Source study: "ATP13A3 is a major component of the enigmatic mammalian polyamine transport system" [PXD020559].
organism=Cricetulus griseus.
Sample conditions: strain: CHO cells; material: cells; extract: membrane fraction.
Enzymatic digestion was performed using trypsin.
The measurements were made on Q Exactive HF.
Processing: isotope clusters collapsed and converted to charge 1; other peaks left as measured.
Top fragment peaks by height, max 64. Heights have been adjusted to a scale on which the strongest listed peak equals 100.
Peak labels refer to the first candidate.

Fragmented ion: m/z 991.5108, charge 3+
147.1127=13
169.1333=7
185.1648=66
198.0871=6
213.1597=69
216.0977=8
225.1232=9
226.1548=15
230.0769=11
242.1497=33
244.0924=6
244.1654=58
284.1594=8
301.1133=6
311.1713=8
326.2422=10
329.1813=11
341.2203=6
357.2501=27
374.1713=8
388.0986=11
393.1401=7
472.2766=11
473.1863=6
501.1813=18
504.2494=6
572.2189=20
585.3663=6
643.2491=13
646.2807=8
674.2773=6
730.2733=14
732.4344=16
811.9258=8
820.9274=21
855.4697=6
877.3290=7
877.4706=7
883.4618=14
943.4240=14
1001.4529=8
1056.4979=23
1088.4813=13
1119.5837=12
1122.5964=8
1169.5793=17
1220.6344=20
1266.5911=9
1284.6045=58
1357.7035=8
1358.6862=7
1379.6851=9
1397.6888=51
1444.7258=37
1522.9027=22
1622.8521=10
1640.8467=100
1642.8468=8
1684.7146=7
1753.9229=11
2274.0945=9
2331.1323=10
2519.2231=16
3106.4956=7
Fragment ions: y14 (1640.85), b2 (213.16), a2 (185.16), y2 (244.17), y12 (1444.73), internal-IQ (242.15), y3 (357.25), y14(2+) (820.93), y10 (1220.63), y23 (2519.22), y2-H2O (226.15), y1 (147.11), y9 (1119.58), y4 (472.28), y15 (1753.92), internal-IQS (329.18), b3 (326.24), y21 (2331.13), internal-IQS-H2O (311.17), y11 (1357.70), internal-QS (216.10), y14-H2O(2+) (811.93), internal-PVS (284.16), y15(2+) (877.47), internal-VIQ (341.22), internal-EN (244.09), y5 (585.37), internal-QS-H2O (198.09), internal-GEN (301.11)
Best hit: LVIQSTGGGENYLPVSHTC(+57.02)FNLLDLPK [99%]
Modified residues: carbamidomethylation on C19
Molecular formula: C133H210N34O41S
Theoretical neutral mass: 2971.5113 Da
Cleavages seen: 15 of 26
Observed mass: 2971.511 Da
Order not fixed by the main ion series: L1-V2, S5-T6, G7-Y12, P14-V15, C19-L22